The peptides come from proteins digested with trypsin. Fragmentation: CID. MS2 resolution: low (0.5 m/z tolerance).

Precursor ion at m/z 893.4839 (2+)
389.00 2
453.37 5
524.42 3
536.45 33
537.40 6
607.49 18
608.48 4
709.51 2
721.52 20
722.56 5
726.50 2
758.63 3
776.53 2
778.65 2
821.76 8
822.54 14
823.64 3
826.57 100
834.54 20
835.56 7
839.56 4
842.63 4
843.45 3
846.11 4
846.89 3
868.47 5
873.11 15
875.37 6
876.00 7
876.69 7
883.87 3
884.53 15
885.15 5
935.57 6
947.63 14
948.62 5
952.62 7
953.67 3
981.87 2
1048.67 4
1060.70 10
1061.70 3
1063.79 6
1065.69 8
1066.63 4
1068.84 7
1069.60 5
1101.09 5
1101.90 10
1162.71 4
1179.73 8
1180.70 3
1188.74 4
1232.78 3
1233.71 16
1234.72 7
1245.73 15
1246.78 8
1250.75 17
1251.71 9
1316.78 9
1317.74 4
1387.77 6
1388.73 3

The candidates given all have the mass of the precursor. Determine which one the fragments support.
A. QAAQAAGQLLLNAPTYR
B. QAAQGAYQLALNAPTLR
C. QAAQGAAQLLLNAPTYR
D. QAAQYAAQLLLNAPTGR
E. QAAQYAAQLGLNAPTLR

QAAQAAGQLLLNAPTYR, listed as A.

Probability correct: 99%
Peaks accounted for: b5-NH3 = 453.37; b6-NH3 = 524.42; y4 = 536.45; y4 M+1 = 537.40; y5 = 607.49; y5 M+1 = 608.48; b8-NH3 = 709.51; y6 = 721.52; y6 M+1 = 722.56; b8 = 726.50; y14^2 = 758.63; b9-NH3 = 822.54; b9-NH3 M+1 = 823.64; y7 = 834.54; y7 M+1 = 835.56; b9 = 839.56; p-H2O^2 = 884.53; b10-NH3 = 935.57; y8 = 947.63; y8 M+1 = 948.62; b10 = 952.62; b10 M+1 = 953.67; b11-NH3 = 1048.67; y9 = 1060.70; y9 M+1 = 1061.70; b11 = 1065.69; b11 M+1 = 1066.63; b12-NH3 = 1162.71; b12 = 1179.73; b12 M+1 = 1180.70; y10 = 1188.74; b13-H2O = 1232.78; b13-NH3 = 1233.71; b13-NH3 M+1 = 1234.72; y11 = 1245.73; y11 M+1 = 1246.78; b13 = 1250.75; b13 M+1 = 1251.71; y12 = 1316.78; y12 M+1 = 1317.74; y13 = 1387.77; y13 M+1 = 1388.73